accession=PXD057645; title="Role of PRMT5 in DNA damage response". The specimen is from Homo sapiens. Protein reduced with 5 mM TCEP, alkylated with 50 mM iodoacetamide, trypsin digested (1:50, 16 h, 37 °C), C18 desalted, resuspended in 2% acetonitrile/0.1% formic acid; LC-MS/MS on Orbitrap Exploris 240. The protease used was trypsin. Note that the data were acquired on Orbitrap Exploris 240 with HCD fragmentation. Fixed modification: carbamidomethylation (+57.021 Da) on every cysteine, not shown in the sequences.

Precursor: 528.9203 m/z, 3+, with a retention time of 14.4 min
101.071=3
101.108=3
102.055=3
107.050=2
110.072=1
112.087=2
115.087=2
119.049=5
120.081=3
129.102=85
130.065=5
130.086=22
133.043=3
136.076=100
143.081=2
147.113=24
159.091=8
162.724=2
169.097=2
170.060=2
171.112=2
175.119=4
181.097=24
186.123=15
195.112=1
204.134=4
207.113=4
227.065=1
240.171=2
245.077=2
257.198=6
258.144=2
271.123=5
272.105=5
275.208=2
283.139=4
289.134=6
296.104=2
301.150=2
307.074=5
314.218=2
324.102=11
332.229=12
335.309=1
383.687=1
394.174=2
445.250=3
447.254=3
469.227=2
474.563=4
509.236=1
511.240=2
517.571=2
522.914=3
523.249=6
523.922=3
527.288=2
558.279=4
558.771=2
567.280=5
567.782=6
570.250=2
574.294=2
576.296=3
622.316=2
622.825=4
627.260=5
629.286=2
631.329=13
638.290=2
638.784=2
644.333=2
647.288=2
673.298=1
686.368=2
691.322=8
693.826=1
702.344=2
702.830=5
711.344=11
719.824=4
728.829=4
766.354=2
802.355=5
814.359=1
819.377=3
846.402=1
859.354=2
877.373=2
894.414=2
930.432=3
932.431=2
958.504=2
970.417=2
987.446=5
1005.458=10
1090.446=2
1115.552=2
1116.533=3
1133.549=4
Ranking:
1) YCKKWQDEDGKK (almost certain, 99%)
PTMs: only the fixed ones | Chemical formula: C69H105N19O22S | Calculated monoisotopic mass: 1583.7402 Da | Mass error: -0.7 ppm | Taxon: Homo sapiens | Measured neutral mass: 1583.739 Da | Order taken from the database: none
Marked peaks: 147.113 = y1 | 275.208 = y2 | 332.229 = y3 | 447.254 = y4 | 576.296 = y5 | 691.322 = y6 | 819.377 = y7 | 1005.458 = y8 | 1133.549 = y9 | 567.280 = y9(2+) | 631.329 = y10(2+) | 711.344 = y11(2+) | 474.563 = y11(3+) | 324.102 = b2 | 383.687 = b5(2+) | 894.414 = b6 | 627.260 = b9(2+) | 719.824 = b11(2+) | 129.102 = y1-H2O | 130.086 = y1-NH3 | 257.198 = y2-H2O | 314.218 = y3-H2O | 558.279 = y5-H2O | 802.355 = y7-NH3 | 987.446 = y8-H2O | 1115.552 = y9-H2O | 1116.533 = y9-NH3 | 558.771 = y9-NH3(2+) | 622.316 = y10-H2O(2+) | 622.825 = y10-NH3(2+) | 702.344 = y11-H2O(2+) | 702.830 = y11-NH3(2+) | 296.104 = a2 | 522.914 = precursor-H2O(3+) | 523.249 = precursor-NH3(3+) | 186.123 = GK internal | 227.065 = DE-H2O internal | 245.077 = DE internal | 289.134 = CK internal | 301.150 = DGK internal | 101.071 = Imm-Q | 101.108 = Imm-K | 102.055 = Imm-E | 133.043 = Imm-C(cam) | 136.076 = Imm-Y | 159.091 = Imm-W | 567.782 = y9(2+) M+1